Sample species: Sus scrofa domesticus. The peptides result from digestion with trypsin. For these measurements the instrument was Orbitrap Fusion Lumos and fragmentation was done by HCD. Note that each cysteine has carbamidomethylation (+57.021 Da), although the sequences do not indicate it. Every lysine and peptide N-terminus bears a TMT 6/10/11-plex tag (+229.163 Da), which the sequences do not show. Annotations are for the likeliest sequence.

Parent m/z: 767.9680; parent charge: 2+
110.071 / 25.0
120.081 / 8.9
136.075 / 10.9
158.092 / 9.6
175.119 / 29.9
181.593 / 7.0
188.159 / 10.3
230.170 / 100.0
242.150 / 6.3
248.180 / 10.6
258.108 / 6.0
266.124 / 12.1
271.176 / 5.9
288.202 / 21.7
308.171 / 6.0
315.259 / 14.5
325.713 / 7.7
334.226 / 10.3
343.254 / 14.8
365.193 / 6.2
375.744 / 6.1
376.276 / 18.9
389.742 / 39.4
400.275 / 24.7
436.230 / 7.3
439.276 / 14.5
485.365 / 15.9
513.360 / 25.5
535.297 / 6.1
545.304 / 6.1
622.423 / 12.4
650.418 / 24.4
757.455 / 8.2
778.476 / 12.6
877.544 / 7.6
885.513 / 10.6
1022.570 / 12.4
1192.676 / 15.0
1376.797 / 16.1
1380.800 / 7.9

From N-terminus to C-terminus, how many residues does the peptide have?
11 residues.

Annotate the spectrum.
175.119 [y1] | 288.202 [y2] | 545.304 [y4] | 757.455 [y6] | 885.513 [y7] | 1022.570 [y8] | 1192.676 [y10] | 343.254 [b1] | 400.275 [b2] | 513.360 [b3] | 650.418 [b4] | 778.476 [b5] | 389.742 [b5^2+] | 877.544 [b6] | 439.276 [b6^2+] | 158.092 [y1-NH3] | 271.176 [y2-NH3] | 315.259 [a1] | 485.365 [a3] | 622.423 [a4] | 242.150 [internal-LQ] | 258.108 [internal-QE] | 266.124 [internal-HQ] | 308.171 [internal-GLH] | 365.193 [internal-HQV] | 436.230 [internal-GLHQ] | 110.071 [immonium H] | 230.170 [whole tag]

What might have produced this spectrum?
LGLHQVLQELR, probability 99%

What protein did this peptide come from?
Protein diaphanous homolog 1 (A0A8D1F640), residues 332 to 342 (not unique: other genes encoding it, 23).

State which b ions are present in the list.
b1, b2, b3, b4, b5 and b6.

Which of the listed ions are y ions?
y1, y2, y4, y6, y7, y8 and y10.